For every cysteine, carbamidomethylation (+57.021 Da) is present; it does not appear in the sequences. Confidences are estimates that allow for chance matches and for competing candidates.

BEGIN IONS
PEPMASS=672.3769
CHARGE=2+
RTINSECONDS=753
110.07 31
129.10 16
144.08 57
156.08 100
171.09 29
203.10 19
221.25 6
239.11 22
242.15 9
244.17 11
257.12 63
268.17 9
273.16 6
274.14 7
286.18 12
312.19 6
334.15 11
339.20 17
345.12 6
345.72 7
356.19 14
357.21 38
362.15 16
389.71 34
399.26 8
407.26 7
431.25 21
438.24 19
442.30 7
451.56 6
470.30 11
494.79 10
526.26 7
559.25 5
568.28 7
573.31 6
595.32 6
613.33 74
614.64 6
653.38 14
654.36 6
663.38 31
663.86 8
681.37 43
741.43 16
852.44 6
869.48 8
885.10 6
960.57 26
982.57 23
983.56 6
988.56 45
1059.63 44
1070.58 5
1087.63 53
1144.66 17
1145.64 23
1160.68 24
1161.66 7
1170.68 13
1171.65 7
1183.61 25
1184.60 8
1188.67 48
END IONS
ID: RPEGQLPPIVTH, 99%
Molecular formula: C60H98N18O17 | Monoisotopic mass: 1342.7357 Da | Precursor mass error: +2.6 ppm | Precursor neutral mass: 1342.739 Da | Cleavage: one end was not made by the enzyme | Order taken from the database: R1-Q5
Ions assigned:
y_1 156.08
y_2 257.12
y_3 356.19
y_6 663.38
b_5 568.28
b_6 681.37
b_7++ 389.71
b_8++ 438.24
b_9 988.56
b_9++ 494.79
b_10 1087.63
b_11 1188.67
y_2-H2O 239.11
b_11-NH3 1171.65
a_6 653.38
a_9 960.57
a_10 1059.63
a_11 1160.68
parent-NH3++ 663.86
int. QL 242.15
int. QLP 339.20
int. PPIV 407.26
imm. H 110.07

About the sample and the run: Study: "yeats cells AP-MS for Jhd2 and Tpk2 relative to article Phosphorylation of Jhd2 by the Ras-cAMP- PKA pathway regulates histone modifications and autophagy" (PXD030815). Organism(s): Saccharomyces cerevisiae. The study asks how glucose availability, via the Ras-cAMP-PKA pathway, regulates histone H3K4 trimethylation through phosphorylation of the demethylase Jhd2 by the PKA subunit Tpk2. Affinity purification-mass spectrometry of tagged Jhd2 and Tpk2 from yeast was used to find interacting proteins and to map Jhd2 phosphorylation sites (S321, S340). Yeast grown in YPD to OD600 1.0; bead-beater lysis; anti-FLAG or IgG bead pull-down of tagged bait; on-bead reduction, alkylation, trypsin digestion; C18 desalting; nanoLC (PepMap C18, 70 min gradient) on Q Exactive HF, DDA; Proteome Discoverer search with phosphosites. The sample: material: affinity-purified protein complexes from cell lysate; medium: YPD rich medium; time: grown to OD600 1.0; extract: anti-FLAG or IgG bead affinity purification, on-bead trypsin digest. The proteins underwent trypsin digestion. MS2 spectra: HCD, acquired on Q Exactive HF.